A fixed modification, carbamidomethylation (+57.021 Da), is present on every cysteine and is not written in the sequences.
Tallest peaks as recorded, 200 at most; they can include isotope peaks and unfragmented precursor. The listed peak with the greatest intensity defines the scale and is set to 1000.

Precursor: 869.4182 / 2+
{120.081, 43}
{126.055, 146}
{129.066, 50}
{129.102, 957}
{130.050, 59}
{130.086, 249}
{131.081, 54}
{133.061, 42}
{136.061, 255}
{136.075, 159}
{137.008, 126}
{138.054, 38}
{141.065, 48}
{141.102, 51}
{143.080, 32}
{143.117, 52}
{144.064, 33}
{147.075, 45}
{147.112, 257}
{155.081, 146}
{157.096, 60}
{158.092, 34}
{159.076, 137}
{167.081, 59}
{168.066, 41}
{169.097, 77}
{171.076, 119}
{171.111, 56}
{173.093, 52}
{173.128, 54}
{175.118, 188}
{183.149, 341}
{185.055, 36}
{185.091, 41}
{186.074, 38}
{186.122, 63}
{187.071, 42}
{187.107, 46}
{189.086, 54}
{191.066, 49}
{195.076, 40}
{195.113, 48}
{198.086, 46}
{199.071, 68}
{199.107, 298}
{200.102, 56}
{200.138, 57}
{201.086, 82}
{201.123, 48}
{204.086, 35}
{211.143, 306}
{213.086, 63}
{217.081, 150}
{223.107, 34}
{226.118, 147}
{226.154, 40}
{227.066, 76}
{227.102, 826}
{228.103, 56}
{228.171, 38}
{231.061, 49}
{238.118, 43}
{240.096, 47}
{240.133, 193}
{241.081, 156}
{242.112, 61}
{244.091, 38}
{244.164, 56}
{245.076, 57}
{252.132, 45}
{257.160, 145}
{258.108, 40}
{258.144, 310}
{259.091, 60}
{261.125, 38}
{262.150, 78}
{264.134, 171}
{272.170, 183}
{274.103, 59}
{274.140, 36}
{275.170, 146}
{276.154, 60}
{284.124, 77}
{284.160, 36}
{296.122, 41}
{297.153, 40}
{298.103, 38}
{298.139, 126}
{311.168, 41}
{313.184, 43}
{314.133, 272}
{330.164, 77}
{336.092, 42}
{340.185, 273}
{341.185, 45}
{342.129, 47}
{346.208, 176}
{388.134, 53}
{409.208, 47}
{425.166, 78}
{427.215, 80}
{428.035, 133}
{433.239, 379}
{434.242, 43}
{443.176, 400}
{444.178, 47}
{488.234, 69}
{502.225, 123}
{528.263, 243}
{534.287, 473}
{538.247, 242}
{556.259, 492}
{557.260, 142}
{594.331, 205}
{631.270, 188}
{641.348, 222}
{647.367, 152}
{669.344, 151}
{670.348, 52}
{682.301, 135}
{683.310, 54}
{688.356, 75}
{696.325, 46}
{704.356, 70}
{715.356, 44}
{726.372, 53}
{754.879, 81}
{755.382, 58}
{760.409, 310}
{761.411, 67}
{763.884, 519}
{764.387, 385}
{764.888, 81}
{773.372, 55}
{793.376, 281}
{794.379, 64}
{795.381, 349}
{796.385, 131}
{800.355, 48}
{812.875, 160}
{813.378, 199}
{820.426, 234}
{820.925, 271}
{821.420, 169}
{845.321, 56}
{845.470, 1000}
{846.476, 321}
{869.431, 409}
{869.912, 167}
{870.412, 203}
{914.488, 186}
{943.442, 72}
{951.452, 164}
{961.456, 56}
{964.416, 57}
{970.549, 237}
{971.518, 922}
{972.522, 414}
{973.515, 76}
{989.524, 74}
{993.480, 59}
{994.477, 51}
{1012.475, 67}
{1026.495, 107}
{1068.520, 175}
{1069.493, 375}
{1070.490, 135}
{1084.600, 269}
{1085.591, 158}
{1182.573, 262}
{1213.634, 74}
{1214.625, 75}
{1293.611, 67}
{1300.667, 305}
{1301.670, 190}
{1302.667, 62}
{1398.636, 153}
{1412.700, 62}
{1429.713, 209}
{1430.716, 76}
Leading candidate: IPESELGS[Phospho]PTLTSAQK (99%)
PTMs: phosphorylation on S8; Chemical formula: C71H121N18O30P; Matched intensity: 64%; Bonds covered: 14 of 15; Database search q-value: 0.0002; Precursor neutral mass: 1736.822 Da
What each peak is: 845.470 y8, 129.102 y1-18, 971.518 y10-98, 227.102 internal PE, 763.884 y15-98(2+), 556.259 b5, 534.287 y5, 972.522 y10-98 isotope, 443.176 internal PESE, 764.387 y15-98(2+) isotope, 433.239 y4, 1069.493 y10, 795.381 b8-98, 183.149 a2, 846.476 y8 isotope, 258.144 y2-17, 211.143 b2, 1300.667 y13-98, 199.107 internal PT, 340.185 b3, 314.133 internal PES, 820.925 prec-98(2+) isotope, 1084.600 y11-98, 1182.573 y11, 147.112 y1, 130.086 y1-17, 528.263 a5, 538.247 b5-18, 820.426 prec-98(2+), 641.348 a6, 1429.713 y14-98, 813.378 y15(2+) isotope, 1301.670 y13-98 isotope, 914.488 y9-98, 346.208 y3, 821.420 prec-98(2+) 2nd isotope, 812.875 y15(2+), 1398.636 y13, 647.367 y6, 669.344 b6, 217.081 internal ES, 275.170 y2, 257.160 y2-18, 557.260 b5 isotope, 159.076 internal SA, 1070.490 y10 isotope, 796.385 b8-98 isotope, 171.076 internal TS-18, 764.888 y15-98(2+) 2nd isotope, 427.215 b4, 330.164 internal SEL, 1430.716 y14-98 isotope, 1213.634 y12-98, 199.071 internal ES-18, 1012.475 y9, 1293.611 y12-18, 1302.667 y13-98 2nd isotope, 993.480 b10-98, 171.111 internal LG, 228.103 internal PE isotope, 200.102 internal AQ, 189.086 internal TS, 131.081 internal SA-28, 143.117 internal LG-28, 670.348 b6 isotope, 994.477 b10-98 isotope, 141.065 internal SA-18, 444.178 internal PESE isotope, 409.208 b4-18, 341.185 b3 isotope, 715.356 y14-98(2+), 434.242 y4 isotope, 296.122 internal PES-18

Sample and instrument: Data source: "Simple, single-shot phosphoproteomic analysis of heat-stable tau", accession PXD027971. Species listed for the study: Macaca mulatta and Rattus norvegicus. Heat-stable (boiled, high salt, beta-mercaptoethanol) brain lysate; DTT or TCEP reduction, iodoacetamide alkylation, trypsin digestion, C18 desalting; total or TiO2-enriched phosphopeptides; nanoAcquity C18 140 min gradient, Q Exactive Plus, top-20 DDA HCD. Enzymatic digestion was performed using trypsin.